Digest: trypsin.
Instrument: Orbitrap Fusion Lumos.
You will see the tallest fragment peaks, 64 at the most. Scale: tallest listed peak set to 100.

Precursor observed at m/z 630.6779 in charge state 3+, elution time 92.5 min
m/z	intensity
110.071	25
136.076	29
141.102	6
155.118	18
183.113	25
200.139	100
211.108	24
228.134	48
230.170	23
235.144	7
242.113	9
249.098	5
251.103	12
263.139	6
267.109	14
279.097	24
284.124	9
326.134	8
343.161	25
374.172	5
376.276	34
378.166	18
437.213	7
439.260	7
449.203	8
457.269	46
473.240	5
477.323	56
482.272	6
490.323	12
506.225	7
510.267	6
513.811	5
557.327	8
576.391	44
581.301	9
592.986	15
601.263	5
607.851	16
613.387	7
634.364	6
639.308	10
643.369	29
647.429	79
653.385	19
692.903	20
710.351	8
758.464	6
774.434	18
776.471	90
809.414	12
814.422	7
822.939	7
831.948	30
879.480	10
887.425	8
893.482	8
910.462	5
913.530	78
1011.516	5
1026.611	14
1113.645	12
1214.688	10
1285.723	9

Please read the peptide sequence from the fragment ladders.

Since the precursor at m/z 630.6779 has charge 3+, its neutral mass is 1889.012 Da.

y ladder (C-terminus first), start = water + proton (19.018):
y1 376.276: +357.258 = K(+229.16)
y2 477.323: +101.047 = T
y3 576.391: +99.068 = V
y4 647.429: +71.038 = A
y5 776.471: +129.042 = E
y6 913.530: +137.059 = H
y7 1026.611: +113.081 = L/I
y8 1113.645: +87.034 = S
y9 1214.688: +101.043 = T
y10 1285.723: +71.035 = A
Beyond the last y ion, up to the whole peptide (MH+): 604.30 = a gap, not read here

b ions, from the N-terminus, starting at a proton (1.007):
b2 228.134: +227.127 = a gap that could be A + R, or L/I + N, or Q + V
b3 343.161: +115.027 = D
b4 506.225: +163.064 = Y

Joining the ladders at b 506.225 and y 1285.723: 99.08 = V

From these steps alone: {227.127}DYVATSLHEAVTK[TMT6plex]. L = Leu or Ile.

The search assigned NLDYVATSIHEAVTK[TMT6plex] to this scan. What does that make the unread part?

NL weighs 227.127, for the gap of 227.127.
Its calculated mass is 1889.010 Da, and the precursor gives 1889.012.

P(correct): 99%
Fragment annotation:
imm(H): 110.071
imm(Y): 136.076
a2: 200.139
b2-NH3: 211.108
b2: 228.134
whole tag: 230.170
int(YV-CO): 235.144
int(HE-H2O): 249.098
int(DY-CO): 251.103
int(YV): 263.139
int(HE): 267.109
int(DY): 279.097
b3-NH3: 326.134
b3: 343.161
y1: 376.276
int(DYV): 378.166
int(HEAV): 437.213
int(DYVA): 449.203
y6++: 457.269
y2: 477.323
b4: 506.225
y7++: 513.811
y8++: 557.327
y3: 576.391
y9++: 607.851
y10-H2O++: 634.364
y10++: 643.369
y4: 647.429
y11++: 692.903
y5-H2O: 758.464
y12++: 774.434
y5: 776.471
y13-H2O++: 822.939
y13++: 831.948
y14-H2O++: 879.480
y6: 913.530
y7: 1026.611
y8: 1113.645
y9: 1214.688
y10: 1285.723